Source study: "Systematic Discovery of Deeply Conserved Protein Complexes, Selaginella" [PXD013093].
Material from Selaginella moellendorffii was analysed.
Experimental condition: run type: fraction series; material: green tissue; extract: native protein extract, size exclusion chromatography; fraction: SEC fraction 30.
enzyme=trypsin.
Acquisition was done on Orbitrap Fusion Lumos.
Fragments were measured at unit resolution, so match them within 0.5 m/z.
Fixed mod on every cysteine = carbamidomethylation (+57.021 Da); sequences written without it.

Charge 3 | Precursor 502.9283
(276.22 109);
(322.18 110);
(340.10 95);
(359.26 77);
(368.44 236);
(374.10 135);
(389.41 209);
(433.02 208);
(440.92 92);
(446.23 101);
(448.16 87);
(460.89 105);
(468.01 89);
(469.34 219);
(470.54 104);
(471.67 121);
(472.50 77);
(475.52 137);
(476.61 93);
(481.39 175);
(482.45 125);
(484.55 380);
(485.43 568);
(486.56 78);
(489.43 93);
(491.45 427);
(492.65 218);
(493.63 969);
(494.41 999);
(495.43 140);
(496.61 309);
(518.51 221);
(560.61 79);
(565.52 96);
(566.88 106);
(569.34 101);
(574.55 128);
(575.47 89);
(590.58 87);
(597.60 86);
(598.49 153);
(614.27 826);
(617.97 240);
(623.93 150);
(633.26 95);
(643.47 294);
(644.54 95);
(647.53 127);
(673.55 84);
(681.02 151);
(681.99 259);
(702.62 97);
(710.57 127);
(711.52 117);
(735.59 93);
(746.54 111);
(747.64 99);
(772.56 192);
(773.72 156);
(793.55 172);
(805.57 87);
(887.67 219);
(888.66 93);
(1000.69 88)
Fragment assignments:
y5	643.47
y11²⁺	681.99
y10²⁺	617.97
b7²⁺	368.44
y7	887.67
b8²⁺	433.02
y6	772.56
b9²⁺	481.39
b12²⁺	681.02
b11²⁺	623.93
b10²⁺	574.55
y12²⁺	710.57
y9²⁺	569.34
y5 isotope	644.54
y7 isotope	888.66
b5-H2O	489.43
b7	735.59
y8	1000.69
y9-H2O²⁺	560.61
b7-H2O²⁺	359.26
Peptide candidates: {"SGKPHIDEPWVNK": "99%"}
Modified residues: none | Elemental formula: C68H103N19O20 | Theoretical neutral mass: 1505.7627 Da | Precursor mass error: +0.3 ppm | Backbone bonds with an ion: 12 of 12 | Measured neutral mass: 1505.763 Da | Stretches of unproven order: none